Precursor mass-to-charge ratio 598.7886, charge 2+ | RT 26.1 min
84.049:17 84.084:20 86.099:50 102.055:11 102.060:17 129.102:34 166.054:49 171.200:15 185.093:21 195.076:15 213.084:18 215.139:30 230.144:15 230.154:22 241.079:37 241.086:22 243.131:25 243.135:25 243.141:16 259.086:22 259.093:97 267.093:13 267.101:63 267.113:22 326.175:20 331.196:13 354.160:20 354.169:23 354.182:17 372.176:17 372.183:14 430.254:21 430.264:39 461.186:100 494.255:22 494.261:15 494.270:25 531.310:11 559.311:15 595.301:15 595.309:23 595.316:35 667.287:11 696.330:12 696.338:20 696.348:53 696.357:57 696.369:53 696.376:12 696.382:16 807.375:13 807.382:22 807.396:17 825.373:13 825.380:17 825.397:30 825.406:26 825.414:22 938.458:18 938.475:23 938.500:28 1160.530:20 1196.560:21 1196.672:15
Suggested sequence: EELETTKVTM[Oxidation] [0.99]
Modifications: oxidation on M10; Formula: C49H85N11O21S; Calculated monoisotopic mass: 1195.5642 Da; Precursor mass error: -1.3 ppm; Share of listed intensity explained: 35%; Cleavages seen: 7 of 9; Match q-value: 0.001; Source protein: Protein TALPID3 (KIAA0586, Q9BVV6); Position in protein: 408-417; Taxon: Homo sapiens
Identified fragments:
84.049 17 unknown
84.084 20 unknown
86.099 50 imm L/I
102.055 11 a1+
102.060 17 unknown
129.102 34 unknown
166.054 49 y1+
171.200 15 unknown
185.093 21 unknown
195.076 15 unknown
213.084 18 unknown
215.139 30 unknown
230.144 15 unknown
230.154 22 unknown
241.079 37 b2-H2O+
241.086 22 unknown
243.131 25 unknown
243.135 25 unknown
243.141 16 unknown
259.086 22 unknown
259.093 97 b2+
267.093 13 unknown
267.101 63 y2+
267.113 22 unknown
326.175 20 unknown
331.196 13 int(TTK)
354.160 20 unknown
354.169 23 b3-H2O+
354.182 17 unknown
372.176 17 b3+
372.183 14 unknown
430.254 21 unknown
430.264 39 y4-CH4SO+
461.186 100 unknown
494.255 22 unknown
494.261 15 y4+
494.270 25 unknown
531.310 11 y5-CH4SO+
559.311 15 unknown
595.301 15 unknown
595.309 23 y5+
595.316 35 unknown
667.287 11 unknown
696.330 12 unknown
696.338 20 unknown
696.348 53 unknown
696.357 57 y6+
696.369 53 unknown
696.376 12 unknown
696.382 16 unknown
807.375 13 unknown
807.382 22 unknown
807.396 17 y7-H2O+
825.373 13 unknown
825.380 17 unknown
825.397 30 unknown
825.406 26 y7+
825.414 22 unknown
938.458 18 unknown
938.475 23 y8+
938.500 28 unknown
1160.530 20 unknown
1196.560 21 unknown
1196.672 15 unknown

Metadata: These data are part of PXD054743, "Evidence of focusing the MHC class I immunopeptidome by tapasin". Derived from Homo sapiens. Conditions of this sample: strain: LCL 721.220; material: B-lymphoblast cell line; genotype: HLA-B*44:05 with tapasin; extract: MHC class I immunoaffinity purified peptides, acid eluted; fraction: 2. The peptides were analyzed without enzymatic digestion. Acquired on TripleTOF 5600.